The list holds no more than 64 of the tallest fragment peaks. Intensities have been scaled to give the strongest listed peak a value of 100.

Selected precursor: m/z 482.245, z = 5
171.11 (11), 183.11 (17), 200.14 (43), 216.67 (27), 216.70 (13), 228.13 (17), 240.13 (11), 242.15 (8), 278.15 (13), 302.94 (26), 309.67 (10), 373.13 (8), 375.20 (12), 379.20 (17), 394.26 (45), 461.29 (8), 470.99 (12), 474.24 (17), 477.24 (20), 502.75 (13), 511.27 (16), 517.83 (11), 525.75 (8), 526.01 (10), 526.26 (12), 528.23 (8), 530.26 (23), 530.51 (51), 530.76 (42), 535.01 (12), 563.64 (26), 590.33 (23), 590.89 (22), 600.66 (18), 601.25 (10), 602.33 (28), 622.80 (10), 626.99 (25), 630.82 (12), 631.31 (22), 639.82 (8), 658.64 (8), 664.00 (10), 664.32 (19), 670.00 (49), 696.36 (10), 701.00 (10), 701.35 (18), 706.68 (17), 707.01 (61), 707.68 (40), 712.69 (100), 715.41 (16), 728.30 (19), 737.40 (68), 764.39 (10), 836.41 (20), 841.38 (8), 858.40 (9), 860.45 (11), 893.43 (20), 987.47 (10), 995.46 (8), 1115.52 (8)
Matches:
- TGIQEMREALQEKEEQKTMK, confident
Mods: none; Molecular formula: C99H171N29O36S2; Monoisotopic mass: 2406.1883 Da; Bond coverage: 10 of 19; Protein match: Splicing factor 3B subunit 2 (SF3B2, Q13435); Position in protein: 531-550; Species: Homo sapiens; Measured neutral mass: 2406.189 Da; Order taken from the database: T1-I3, M6-A9, Q11-E12, E15-K17, M19-K20
Fragment matches:
- y2, 278.15
- y5-NH3^2, 309.67
- y3, 379.20
- y8-NH3^2, 502.75
- y8^2, 511.27
- y15^3, 626.99
- y10-H2O^2, 630.82
- y10-NH3^2, 631.31
- y10^2, 639.82
- y16^3, 670.00
- y11^2, 696.36
- y17^3, 712.69
- y6, 764.39
- y7, 893.43

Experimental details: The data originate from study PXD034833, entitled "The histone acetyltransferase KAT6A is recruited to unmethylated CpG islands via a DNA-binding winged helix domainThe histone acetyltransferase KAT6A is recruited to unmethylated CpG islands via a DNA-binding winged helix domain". Material from Homo sapiens was analysed. Experimental condition: strain: HEK293; material: cells; extract: FLAG immunoprecipitation. Proteins were cut into peptides with trypsin. MS instrument: Q Exactive HF | fragmentation: HCD.